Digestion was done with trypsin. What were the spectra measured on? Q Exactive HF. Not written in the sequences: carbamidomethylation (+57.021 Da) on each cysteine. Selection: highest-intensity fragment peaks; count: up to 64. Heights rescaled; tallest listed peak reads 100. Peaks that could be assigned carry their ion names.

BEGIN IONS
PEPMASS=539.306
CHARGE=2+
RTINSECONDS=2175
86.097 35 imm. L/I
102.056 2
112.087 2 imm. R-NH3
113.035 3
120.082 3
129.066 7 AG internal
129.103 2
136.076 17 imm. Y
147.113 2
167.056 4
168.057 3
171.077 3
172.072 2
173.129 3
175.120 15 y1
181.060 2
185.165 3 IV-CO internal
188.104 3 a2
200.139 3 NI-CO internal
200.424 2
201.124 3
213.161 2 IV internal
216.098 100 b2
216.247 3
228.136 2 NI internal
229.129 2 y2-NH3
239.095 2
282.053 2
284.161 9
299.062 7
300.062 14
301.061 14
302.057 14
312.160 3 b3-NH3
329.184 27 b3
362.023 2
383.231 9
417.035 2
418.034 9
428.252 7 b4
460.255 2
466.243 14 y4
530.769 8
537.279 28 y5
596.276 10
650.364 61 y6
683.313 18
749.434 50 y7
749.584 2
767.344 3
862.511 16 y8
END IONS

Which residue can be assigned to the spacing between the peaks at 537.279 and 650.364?
The spacing comes out at 113.085. That corresponds to leucine or isoleucine (L/I), residue mass 113.084.

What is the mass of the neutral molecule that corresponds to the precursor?
1076.597 Da, calculated as (m/z − 1.00728) × 2.

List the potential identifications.
TNIVIAGYAR
Chance of being right: 0.99

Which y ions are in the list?
y1, y4, y5, y6, y7 and y8.

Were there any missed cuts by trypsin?
The peptide contains none.